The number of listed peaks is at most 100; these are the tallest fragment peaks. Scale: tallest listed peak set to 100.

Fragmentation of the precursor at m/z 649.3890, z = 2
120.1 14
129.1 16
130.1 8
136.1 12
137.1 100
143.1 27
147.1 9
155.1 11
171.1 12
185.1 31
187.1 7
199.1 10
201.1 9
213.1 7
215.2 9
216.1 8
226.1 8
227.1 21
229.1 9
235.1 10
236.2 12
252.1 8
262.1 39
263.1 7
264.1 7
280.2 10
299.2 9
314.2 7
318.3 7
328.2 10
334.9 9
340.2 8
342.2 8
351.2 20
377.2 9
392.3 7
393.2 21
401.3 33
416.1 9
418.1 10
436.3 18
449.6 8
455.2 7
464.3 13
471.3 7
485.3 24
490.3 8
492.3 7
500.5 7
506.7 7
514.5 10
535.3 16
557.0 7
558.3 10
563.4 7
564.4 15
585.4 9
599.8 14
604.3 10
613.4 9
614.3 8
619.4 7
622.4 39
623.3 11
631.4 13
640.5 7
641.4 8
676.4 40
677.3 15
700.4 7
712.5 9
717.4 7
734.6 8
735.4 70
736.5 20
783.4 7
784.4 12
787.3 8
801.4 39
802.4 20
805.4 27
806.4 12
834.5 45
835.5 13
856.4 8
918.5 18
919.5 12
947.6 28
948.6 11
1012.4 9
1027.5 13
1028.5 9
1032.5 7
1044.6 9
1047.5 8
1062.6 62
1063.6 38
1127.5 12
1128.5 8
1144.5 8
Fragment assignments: 185.1 [y_1+] | 299.2 [y_2+] | 436.3 [y_3+] | 535.3 [y_4+] | 622.4 [y_5+] | 735.4 [y_6+] | 834.5 [y_7+] | 947.6 [y_8+] | 1062.6 [y_9+] | 236.2 [b_2+] | 351.2 [b_3+] | 464.3 [b_4+] | 563.4 [b_5+] | 676.4 [b_6+] | 500.5 [b_9++] | 604.3 [y_5-H2O+] | 717.4 [y_6-H2O+] | 1044.6 [y_9-H2O+] | 640.5 [parent-H2O++] | 623.3 [y_5+ iso1] | 677.3 [b_6+ iso1] | 736.5 [y_6+ iso1] | 835.5 [y_7+ iso1] | 948.6 [y_8+ iso1] | 1063.6 [y_9+ iso1]
Peptide call: VK[Label:13C(6)15N(2)]DLVLSVHNR[Label:13C(6)15N(4)] - very strong
Mods: a heavy SILAC label on K2 and a heavy SILAC label on R11 | Theoretical neutral mass: 1296.7633 Da | Error: +0.1 ppm | Explained intensity: 37% | Bonds covered: 9 of 10 | Protein match: Spliceosome associated factor 3, U4/U6 recycling protein (SART3, Q15020) | Residues: 360-370 | Residues whose order the peaks leave open: V1-K2

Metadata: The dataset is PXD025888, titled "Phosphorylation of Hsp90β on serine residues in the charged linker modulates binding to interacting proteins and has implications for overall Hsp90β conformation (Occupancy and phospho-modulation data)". Taxonomy: Homo sapiens. Instrument: Orbitrap Fusion. Fragment masses are of low resolution, good to about 0.5 m/z.